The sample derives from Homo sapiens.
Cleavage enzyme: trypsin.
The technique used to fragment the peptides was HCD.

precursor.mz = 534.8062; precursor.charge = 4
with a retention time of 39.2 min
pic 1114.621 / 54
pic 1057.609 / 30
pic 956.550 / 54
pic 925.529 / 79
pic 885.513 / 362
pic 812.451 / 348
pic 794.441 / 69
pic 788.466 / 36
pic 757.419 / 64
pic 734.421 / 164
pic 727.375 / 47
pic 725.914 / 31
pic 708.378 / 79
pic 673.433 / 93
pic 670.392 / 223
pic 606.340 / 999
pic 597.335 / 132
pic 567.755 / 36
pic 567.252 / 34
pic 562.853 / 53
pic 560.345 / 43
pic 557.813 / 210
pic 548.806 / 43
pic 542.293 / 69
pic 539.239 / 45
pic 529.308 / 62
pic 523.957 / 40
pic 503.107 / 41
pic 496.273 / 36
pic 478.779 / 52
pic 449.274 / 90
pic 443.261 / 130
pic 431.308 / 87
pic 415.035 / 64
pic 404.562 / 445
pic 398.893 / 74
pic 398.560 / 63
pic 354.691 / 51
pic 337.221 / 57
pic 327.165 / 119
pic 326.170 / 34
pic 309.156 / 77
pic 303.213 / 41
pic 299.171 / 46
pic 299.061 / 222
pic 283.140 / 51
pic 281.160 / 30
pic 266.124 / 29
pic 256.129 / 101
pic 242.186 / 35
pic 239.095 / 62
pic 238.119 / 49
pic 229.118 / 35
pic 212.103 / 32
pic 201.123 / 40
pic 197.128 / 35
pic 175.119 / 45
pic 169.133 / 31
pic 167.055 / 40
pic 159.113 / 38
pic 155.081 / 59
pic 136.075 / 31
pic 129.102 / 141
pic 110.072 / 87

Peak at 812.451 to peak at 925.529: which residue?
The gap is 113.078, which matches leucine or isoleucine (L/I), residue mass 113.084.

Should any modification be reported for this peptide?
The answer is no.

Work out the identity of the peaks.
606.340: y11 2+
404.562: y11 3+
885.513: y7
812.451: b8
557.813: y10 2+
129.102: y1-H2O
597.335: y11-H2O 2+
443.261: y7 2+
327.165: int PGTA
256.129: int PGT
673.433: y5
431.308: y3
925.529: b9
794.441: b8-H2O
529.308: y9 2+
155.081: int PG
337.221: y5 2+
956.550: y8
1114.621: y10
478.779: y8 2+
238.119: int PGT-H2O
548.806: y10-H2O 2+
560.345: y4
303.213: y2
201.123: int VE-CO
496.273: int PVEGL
788.466: y6
197.128: int PV
242.186: b2
229.118: int VE
326.170: int PVE
169.133: int PV-CO

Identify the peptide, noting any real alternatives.
LKTSPVEGLPGTAPDLEKRK
Confidence: near certain, 99%

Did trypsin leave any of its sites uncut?
The enzyme failed to cut after K2, K18 and R19, giving a count of 3.

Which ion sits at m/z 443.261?
Peak m/z 443.261 -> y7 2+: the last 7 residues (PDLEKRK), charge 2+.